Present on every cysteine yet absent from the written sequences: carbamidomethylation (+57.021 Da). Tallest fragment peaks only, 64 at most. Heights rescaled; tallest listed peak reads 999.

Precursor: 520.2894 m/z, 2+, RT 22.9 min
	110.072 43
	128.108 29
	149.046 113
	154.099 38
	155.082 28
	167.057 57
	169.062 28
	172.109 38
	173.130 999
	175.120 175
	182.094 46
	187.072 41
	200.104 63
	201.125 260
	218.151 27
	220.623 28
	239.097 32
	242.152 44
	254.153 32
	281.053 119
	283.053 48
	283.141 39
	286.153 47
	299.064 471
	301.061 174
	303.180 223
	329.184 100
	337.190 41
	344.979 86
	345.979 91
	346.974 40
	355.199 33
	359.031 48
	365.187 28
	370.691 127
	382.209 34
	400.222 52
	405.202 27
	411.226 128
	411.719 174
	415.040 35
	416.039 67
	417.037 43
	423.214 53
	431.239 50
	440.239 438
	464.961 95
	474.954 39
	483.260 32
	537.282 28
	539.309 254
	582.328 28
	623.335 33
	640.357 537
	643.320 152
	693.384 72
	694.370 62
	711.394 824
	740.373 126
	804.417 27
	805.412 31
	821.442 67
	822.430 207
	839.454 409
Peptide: SLQATVHQR (0.99)
Molecular formula: C43H74N16O14; Cleavages seen: 7 of 8; Protein match: Vimentin-type intermediate filament-associated coiled-coil protein (VMAC, Q2NL98); Stretches of unproven order: S1-L2
Fragment matches: 175.120 -> y1, 303.180 -> y2, 440.239 -> y3, 539.309 -> y4, 640.357 -> y5, 711.394 -> y6, 839.454 -> y7, 201.125 -> b2, 329.184 -> b3, 400.222 -> b4, 286.153 -> y2-NH3, 423.214 -> y3-NH3, 623.335 -> y5-NH3, 693.384 -> y6-H2O, 694.370 -> y6-NH3, 821.442 -> y7-H2O, 822.430 -> y7-NH3, 411.226 -> y7-H2O++, 411.719 -> y7-NH3++, 382.209 -> b4-H2O, 483.260 -> b5-H2O, 582.328 -> b6-H2O, 173.130 -> a2, 172.109 -> internal QA-CO, 200.104 -> internal QA, 242.152 -> internal LQ, 110.072 -> imm. H

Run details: The sample derives from Homo sapiens. Fragmentation | HCD.